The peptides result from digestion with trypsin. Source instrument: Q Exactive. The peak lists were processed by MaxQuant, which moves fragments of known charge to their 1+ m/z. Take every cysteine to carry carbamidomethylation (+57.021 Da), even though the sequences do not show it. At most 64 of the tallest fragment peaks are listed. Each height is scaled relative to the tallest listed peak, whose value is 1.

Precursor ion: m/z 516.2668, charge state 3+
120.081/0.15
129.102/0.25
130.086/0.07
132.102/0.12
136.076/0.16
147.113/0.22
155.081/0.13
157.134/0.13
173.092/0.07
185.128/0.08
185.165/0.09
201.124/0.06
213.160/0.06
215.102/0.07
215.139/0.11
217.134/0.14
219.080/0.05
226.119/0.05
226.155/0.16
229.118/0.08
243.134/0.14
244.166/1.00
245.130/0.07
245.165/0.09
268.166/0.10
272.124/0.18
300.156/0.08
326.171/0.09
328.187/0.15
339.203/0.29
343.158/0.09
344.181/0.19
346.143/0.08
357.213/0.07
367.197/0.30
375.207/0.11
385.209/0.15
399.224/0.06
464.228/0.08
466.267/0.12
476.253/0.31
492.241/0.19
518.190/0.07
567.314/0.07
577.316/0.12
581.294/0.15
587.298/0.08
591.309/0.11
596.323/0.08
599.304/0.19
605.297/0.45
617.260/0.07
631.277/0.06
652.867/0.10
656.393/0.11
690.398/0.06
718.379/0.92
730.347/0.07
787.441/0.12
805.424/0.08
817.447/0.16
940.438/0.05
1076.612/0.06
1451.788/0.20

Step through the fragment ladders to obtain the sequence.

The precursor m/z of 516.2668 at charge 3+ translates to a neutral mass of 1545.779 Da.

y ladder as read from the C-terminus, with water plus a proton (19.018) as the base:
y1 147.113: +128.095 = K
y2 244.166: +97.053 = P
y3 375.207: +131.041 = M
y4 476.253: +101.046 = T
y5 605.297: +129.044 = E
y6 718.379: +113.082 = L/I
y7 817.447: +99.068 = V
From the final y ion to the whole peptide (MH+): 729.34 = an unread stretch

b ladder as read from the N-terminus, with a proton (1.007) as the base:
b 272.124: +271.117 = a mass that would fit D + R
b 385.209: +113.085 = L/I
b 599.304: +214.095 = a mass that would fit D + V
b 730.347: +131.043 = M

Partial sequence: [271.117]L[214.095]MVLETMPK. L is written for L/I.

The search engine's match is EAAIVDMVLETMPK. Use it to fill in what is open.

271.117 Da is EAA, whose residues add up to 271.117.
214.095 Da is VD, whose residues add up to 214.095.
The peptide's calculated mass is 1545.778 Da.

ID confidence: 99%
Explained peaks: 129.102: y1-H2O | 130.086: y1-NH3 | 147.113: y1 | 157.134: int AI-CO | 173.092: a2 | 185.128: int AI | 185.165: int IV-CO | 213.160: int IV | 215.102: int VD | 215.139: int LE-CO | 226.155: y2-H2O | 243.134: int LE | 244.166: y2 | 272.124: b3 | 326.171: int LET-H2O | 328.187: int IVD | 344.181: int LET | 346.143: int VDM | 357.213: a4 | 367.197: b4-H2O | 375.207: y3 | 385.209: b4 | 399.224: int AIVD | 466.267: b5-H2O | 476.253: y4 | 581.294: b6-H2O | 599.304: b6 | 605.297: y5 | 718.379: y6 | 730.347: b7 | 817.447: y7